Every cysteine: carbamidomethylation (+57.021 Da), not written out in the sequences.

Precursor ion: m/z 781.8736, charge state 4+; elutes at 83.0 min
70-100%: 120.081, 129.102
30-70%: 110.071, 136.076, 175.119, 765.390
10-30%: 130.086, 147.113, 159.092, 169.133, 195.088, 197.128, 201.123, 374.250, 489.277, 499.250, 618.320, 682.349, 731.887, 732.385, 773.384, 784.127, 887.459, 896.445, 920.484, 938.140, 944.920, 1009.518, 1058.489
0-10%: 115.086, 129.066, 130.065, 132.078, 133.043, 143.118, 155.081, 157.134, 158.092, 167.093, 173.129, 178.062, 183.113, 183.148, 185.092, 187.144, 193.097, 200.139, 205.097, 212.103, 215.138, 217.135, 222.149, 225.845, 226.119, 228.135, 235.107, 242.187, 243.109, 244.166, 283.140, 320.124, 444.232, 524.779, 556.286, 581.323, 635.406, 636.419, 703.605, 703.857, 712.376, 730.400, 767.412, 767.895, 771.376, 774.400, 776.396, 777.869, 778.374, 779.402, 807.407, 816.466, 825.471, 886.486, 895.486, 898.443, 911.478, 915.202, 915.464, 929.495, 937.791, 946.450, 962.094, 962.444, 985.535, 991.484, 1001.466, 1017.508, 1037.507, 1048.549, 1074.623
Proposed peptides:
#1 LKNQEYETLDHLECDLNLMFEN[+0.9840]AKR (confidence 0.98)
PTMs: deamidation on N22
Monoisotopic mass: 3123.4641 Da
Precursor error: +0.4 ppm
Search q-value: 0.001
Source protein: Protein polybromo-1 (PBRM1, Q86U86)
Observed mass: 3123.465 Da
Residues whose order the peaks leave open: L1-K2, N3-Y6, E7-E13, C14-D15, A23-K24
Fragment annotation: [(175.119, "y1"), (374.250, "y3"), (489.277, "y4"), (618.320, "y5"), (765.390, "y6"), (896.445, "y7"), (1009.518, "y8"), (242.187, "b2"), (776.396, "b6"), (807.407, "b13++"), (944.920, "b15++"), (1001.466, "b16++"), (1058.489, "b17++"), (158.092, "y1-NH3"), (110.071, "Imm-H"), (120.081, "Imm-F"), (133.043, "Imm-C(cam)"), (136.076, "Imm-Y")]

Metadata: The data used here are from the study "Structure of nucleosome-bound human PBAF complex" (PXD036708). The sample material stems from Homo sapiens. PBAF (expressed in Expi293F cells) mixed 1:1 with acetylated nucleosome plus ADP-BeF3, cross-linked with DSS, acetone precipitated, reduced, alkylated, trypsin digested, C18 desalted; EASY-nLC, Q Exactive DDA, pLink2 analysis. Sample details: strain: Expi293F; material: purified recombinant PBAF complex bound to acetylated nucleosome; treatment: DSS cross-linking with ADP-BeF3. Proteins were cut into peptides with trypsin. Spectra were acquired by HCD fragmentation; the instrument was Q Exactive.